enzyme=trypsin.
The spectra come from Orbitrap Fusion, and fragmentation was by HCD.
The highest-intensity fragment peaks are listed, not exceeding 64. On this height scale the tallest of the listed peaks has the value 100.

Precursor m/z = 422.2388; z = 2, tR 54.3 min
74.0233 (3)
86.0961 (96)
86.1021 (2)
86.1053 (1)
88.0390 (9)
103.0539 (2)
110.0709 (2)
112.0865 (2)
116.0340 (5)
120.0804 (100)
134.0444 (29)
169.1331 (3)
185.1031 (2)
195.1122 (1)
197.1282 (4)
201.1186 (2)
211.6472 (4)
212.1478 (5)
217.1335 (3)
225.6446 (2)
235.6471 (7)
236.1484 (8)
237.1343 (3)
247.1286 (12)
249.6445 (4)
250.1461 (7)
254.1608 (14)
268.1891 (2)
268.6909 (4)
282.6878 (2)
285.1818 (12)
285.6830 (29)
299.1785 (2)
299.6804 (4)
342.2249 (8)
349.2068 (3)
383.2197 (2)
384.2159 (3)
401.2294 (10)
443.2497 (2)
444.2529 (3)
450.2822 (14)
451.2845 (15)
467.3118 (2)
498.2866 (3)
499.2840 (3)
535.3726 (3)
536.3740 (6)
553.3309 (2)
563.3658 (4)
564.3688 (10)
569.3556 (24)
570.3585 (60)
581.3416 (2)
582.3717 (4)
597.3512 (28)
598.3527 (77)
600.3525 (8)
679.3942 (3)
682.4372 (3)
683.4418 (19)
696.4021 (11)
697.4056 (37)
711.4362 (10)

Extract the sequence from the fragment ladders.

The neutral mass of the precursor (m/z 422.2388, 2+) is 842.463 Da.

Stepping through the y ions from the C-terminus, beginning from water plus a proton (19.018):
y1 134.0444: +115.0266 = D
y2 247.1286: +113.0842 = L/I
y4 443.2497: +196.1211 = a gap that fits P + V (order open)
y6 696.4021: +253.1524 = a gap that fits P + R (order open)
Spacing between the final y ion and MH+: 147.07 = F

b ions: N-terminus first, starting mass one proton (1.007):
b? 401.2294: +400.2221 = a gap (residues unknown)
b? 498.2866: +97.0572 = P
b? 597.3512: +99.0646 = V
From the final b ion to the full peptide (MH+, water subtracted): 228.11 = a gap that fits D + L/I, or E + V, or M + P (order open)

From these steps alone: F[253.1524]PVLD. Leu and Ile weigh the same, so both are written L.

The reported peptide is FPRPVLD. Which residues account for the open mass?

- PR: calculated 253.154, observed 253.1524
Calculated mass 842.465 Da; observed 842.463 Da.

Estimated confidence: 0.90
Fragment ions:
120.0804 immonium F
86.0961 immonium L/I
134.0444 y1
597.3512 b5
569.3556 a5
254.1608 int(PR)
450.2822 int(PRPV)
247.1286 y2
696.4021 y6
401.2294 b3
88.0390 immonium D
116.0340 y1-H2O
563.3658 int(PRPVL)
197.1282 int(PV)
249.6445 b4^2+
169.1331 int(PV-CO)
217.1335 a2
498.2866 b4
383.2197 b3-H2O
443.2497 y4
581.3416 y5-H2O
299.1785 b5^2+
112.0865 immonium R-NH3